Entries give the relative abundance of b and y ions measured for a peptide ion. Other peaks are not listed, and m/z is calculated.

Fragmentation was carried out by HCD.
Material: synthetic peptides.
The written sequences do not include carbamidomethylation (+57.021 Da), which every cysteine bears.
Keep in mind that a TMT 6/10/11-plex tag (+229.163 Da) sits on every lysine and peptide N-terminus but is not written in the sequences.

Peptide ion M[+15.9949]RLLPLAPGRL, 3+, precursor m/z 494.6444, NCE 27
<peaks>
  132.102 = 17 (y1)
  221.642 = 17 (y4(2+))
  267.157 = 33 (b2(2+))
  323.699 = 17 (b3(2+))
  362.229 = 72 (y7(2+))
  380.241 = 78 (b4(2+))
  428.767 = 11 (b5(2+))
  442.277 = 72 (y4)
  485.309 = 56 (b6(2+))
  513.314 = 61 (y5)
  520.828 = 100 (b7(2+))
  553.364 = 17 (y10(2+))
  597.865 = 11 (b9(2+))
  626.398 = 22 (y6)
  723.451 = 94 (y7)
  836.535 = 17 (y8)
  949.619 = 17 (y9)
</peaks>

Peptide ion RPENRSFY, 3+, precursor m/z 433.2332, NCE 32
<peaks>
  182.081 = 100 (y1)
  193.639 = 43 (b1(2+))
  306.687 = 27 (b3(2+))
  329.150 = 14 (y2)
  363.708 = 14 (b4(2+))
  386.271 = 6 (b1)
  441.759 = 10 (b5(2+))
  456.714 = 12 (y7(2+))
  485.275 = 4 (b6(2+))
  558.809 = 4 (b7(2+))
  572.283 = 37 (y4)
  686.326 = 20 (y5)
  726.410 = 2 (b4)
  815.368 = 4 (y6)
  912.421 = 20 (y7)
</peaks>

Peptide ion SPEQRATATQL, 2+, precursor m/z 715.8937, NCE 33
<peaks>
  260.160 = 12 (y2)
  317.202 = 100 (b1)
  414.232 = 25 (b5(2+))
  543.298 = 38 (b3)
  586.317 = 25 (b9(2+))
  650.346 = 75 (b10(2+))
  888.490 = 25 (y8)
  1114.585 = 50 (y10)
</peaks>

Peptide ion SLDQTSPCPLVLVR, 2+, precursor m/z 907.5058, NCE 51
<peaks>
  175.119 = 55 (y1)
  274.187 = 8 (y2)
  317.202 = 61 (b1)
  387.271 = 6 (y3)
  430.286 = 25 (b2)
  486.340 = 3 (y4)
  545.313 = 100 (b3)
  673.372 = 28 (b4)
  696.477 = 4 (y6)
  774.419 = 14 (b5)
  861.452 = 13 (b6)
  953.560 = 2 (y8)
  1118.535 = 2 (b8)
</peaks>

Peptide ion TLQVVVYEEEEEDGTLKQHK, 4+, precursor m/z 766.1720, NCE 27
<peaks>
  376.276 = 61 (y1)
  423.940 = 44 (y7(3+))
  499.829 = 17 (y4(2+))
  513.335 = 16 (y2)
  548.310 = 15 (y10(3+))
  556.371 = 17 (y5(2+))
  572.361 = 30 (b3)
  591.325 = 16 (y11(3+))
  634.339 = 28 (y12(3+))
  635.406 = 69 (y7(2+))
  641.393 = 8 (y3)
  671.429 = 80 (b4)
  677.353 = 19 (y13(3+))
  692.919 = 71 (y8(2+))
  731.707 = 60 (y14(3+))
  757.441 = 84 (y9(2+))
  764.730 = 31 (y15(3+))
  770.497 = 100 (b5)
  821.962 = 72 (y10(2+))
  869.566 = 96 (b6)
  886.483 = 62 (y11(2+))
  896.137 = 13 (b19(3+))
  951.004 = 69 (y12(2+))
  1015.526 = 46 (y13(2+))
  1032.629 = 23 (b7)
  1097.057 = 56 (y14(2+))
  1146.592 = 19 (y15(2+))
  1161.672 = 12 (b8)
</peaks>

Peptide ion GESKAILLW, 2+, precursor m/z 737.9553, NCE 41
<peaks>
  205.097 = 8 (y1)
  287.192 = 4 (b1)
  318.181 = 4 (y2)
  416.234 = 10 (b2)
  430.766 = 19 (b4(2+))
  431.265 = 5 (y3)
  466.284 = 81 (b5(2+))
  503.266 = 7 (b3)
  522.826 = 100 (b6(2+))
  579.368 = 55 (b7(2+))
  635.910 = 11 (b8(2+))
  860.524 = 12 (b4)
  931.561 = 12 (b5)
  1044.645 = 6 (b6)
  1059.676 = 1 (y7)
  1157.729 = 2 (b7)
</peaks>

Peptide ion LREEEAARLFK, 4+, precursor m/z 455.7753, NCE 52
<peaks>
  250.181 = 28 (b2(2+))
  314.703 = 15 (b3(2+))
  343.254 = 67 (b1)
  376.276 = 100 (y1)
  379.224 = 52 (b4(2+))
  395.558 = 6 (b8(3+))
  443.745 = 88 (b5(2+))
  467.805 = 6 (y6(2+))
  479.264 = 28 (b6(2+))
  499.355 = 6 (b2)
  514.782 = 12 (b7(2+))
  523.344 = 52 (y2)
  532.327 = 4 (y7(2+))
  636.428 = 16 (y3)
  757.441 = 4 (b4)
  886.483 = 14 (b5)
  957.520 = 4 (b6)
  1028.557 = 5 (b7)
</peaks>

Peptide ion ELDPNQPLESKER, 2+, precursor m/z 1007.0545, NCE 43
<peaks>
  175.119 = 18 (y1)
  304.162 = 3 (y2)
  359.213 = 78 (b1)
  472.297 = 25 (b2)
  544.319 = 3 (y7(2+))
  587.324 = 100 (b3)
  661.419 = 3 (y3)
  713.896 = 7 (y10(2+))
  748.451 = 22 (y4)
  771.410 = 2 (y11(2+))
  798.419 = 6 (b5)
  877.494 = 4 (y5)
  926.478 = 4 (b6)
  990.578 = 2 (y6)
  1023.531 = 2 (b7)
  1087.631 = 16 (y7)
  1215.689 = 2 (y8)
  1329.732 = 2 (y9)
  1426.785 = 24 (y10)
</peaks>

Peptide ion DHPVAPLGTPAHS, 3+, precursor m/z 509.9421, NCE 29
<peaks>
  106.050 = 4 (y1)
  241.632 = 6 (b2(2+))
  243.109 = 15 (y2)
  290.158 = 10 (b3(2+))
  314.146 = 4 (y3)
  339.692 = 54 (b4(2+))
  345.197 = 24 (b1)
  375.211 = 80 (b5(2+))
  390.206 = 58 (y8(2+))
  411.199 = 31 (y4)
  423.737 = 8 (b6(2+))
  425.725 = 16 (y9(2+))
  475.259 = 5 (y10(2+))
  480.279 = 7 (b7(2+))
  482.256 = 100 (b2)
  512.246 = 5 (y5)
  523.785 = 5 (y11(2+))
  559.314 = 11 (b9(2+))
  569.268 = 27 (y6)
  579.309 = 5 (b3)
  607.840 = 4 (b10(2+))
  643.359 = 11 (b11(2+))
  678.377 = 24 (b4)
  682.352 = 14 (y7)
  749.414 = 38 (b5)
  779.405 = 50 (y8)
  850.442 = 31 (y9)
</peaks>

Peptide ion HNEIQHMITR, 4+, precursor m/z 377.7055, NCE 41
<peaks>
  175.119 = 97 (y1)
  184.118 = 32 (b1(2+))
  241.140 = 55 (b2(2+))
  276.167 = 55 (y2)
  305.661 = 50 (b3(2+))
  329.179 = 13 (y5(2+))
  362.203 = 5 (b4(2+))
  367.229 = 100 (b1)
  389.251 = 79 (y3)
  481.272 = 45 (b2)
  520.291 = 84 (y4)
  610.315 = 84 (b3)
  657.350 = 21 (y5)
  723.399 = 21 (b4)
  785.409 = 8 (y6)
  851.457 = 8 (b5)
</peaks>

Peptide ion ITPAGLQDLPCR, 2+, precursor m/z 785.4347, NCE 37
<peaks>
  175.119 = 51 (y1)
  335.150 = 2 (y2)
  343.254 = 49 (b1)
  432.202 = 23 (y3)
  444.302 = 38 (b2)
  545.286 = 100 (y4)
  563.787 = 1 (y10(2+))
  660.313 = 5 (y5)
  669.413 = 16 (b5)
  782.497 = 10 (b6)
  788.372 = 4 (y6)
  901.456 = 3 (y7)
  910.556 = 4 (b7)
  958.477 = 10 (y8)
  1025.583 = 41 (b8)
  1029.515 = 6 (y9)
  1126.567 = 42 (y10)
  1138.667 = 6 (b9)
  1227.615 = 24 (y11)
  1395.750 = 5 (b11)
</peaks>

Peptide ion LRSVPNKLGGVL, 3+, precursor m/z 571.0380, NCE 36
<peaks>
  132.102 = 33 (y1)
  250.181 = 33 (b2(2+))
  293.697 = 67 (b3(2+))
  627.408 = 33 (b7(2+))
  712.461 = 33 (b9(2+))
  740.972 = 100 (b10(2+))
</peaks>

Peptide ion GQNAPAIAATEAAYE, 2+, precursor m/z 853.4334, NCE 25
<peaks>
  148.060 = 13 (y1)
  311.124 = 65 (y2)
  600.330 = 48 (b4)
  768.420 = 43 (b6)
  881.504 = 100 (b7)
  952.541 = 48 (b8)
  1023.578 = 48 (b9)
  1124.626 = 26 (b10)
  1253.669 = 13 (b11)
  1395.743 = 17 (b13)
</peaks>

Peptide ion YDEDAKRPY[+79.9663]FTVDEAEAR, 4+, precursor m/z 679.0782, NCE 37
<peaks>
  175.119 = 43 (y1)
  246.156 = 100 (y2)
  393.234 = 4 (b1)
  446.236 = 51 (y4)
  508.260 = 31 (b2)
  559.608 = 4 (b9(3+))
  575.278 = 40 (y5)
  590.816 = 16 (b6(2+))
  608.630 = 7 (b10(3+))
  637.303 = 14 (b3)
  642.313 = 10 (b11(3+))
  654.661 = 54 (y14(3+))
  668.867 = 18 (b7(2+))
  675.336 = 26 (b12(3+))
  689.290 = 10 (y11(2+))
  690.305 = 33 (y6)
  693.003 = 4 (y15(3+))
  713.678 = 57 (b13(3+))
  736.017 = 13 (y16(3+))
  752.330 = 67 (b4)
  756.692 = 32 (b14(3+))
  767.340 = 6 (y12(2+))
  774.360 = 6 (y17(3+))
  780.371 = 22 (b15(3+))
  789.374 = 11 (y7)
  823.386 = 30 (b16(3+))
  847.065 = 17 (b17(3+))
  890.421 = 13 (y8)
  1377.572 = 11 (y11)
</peaks>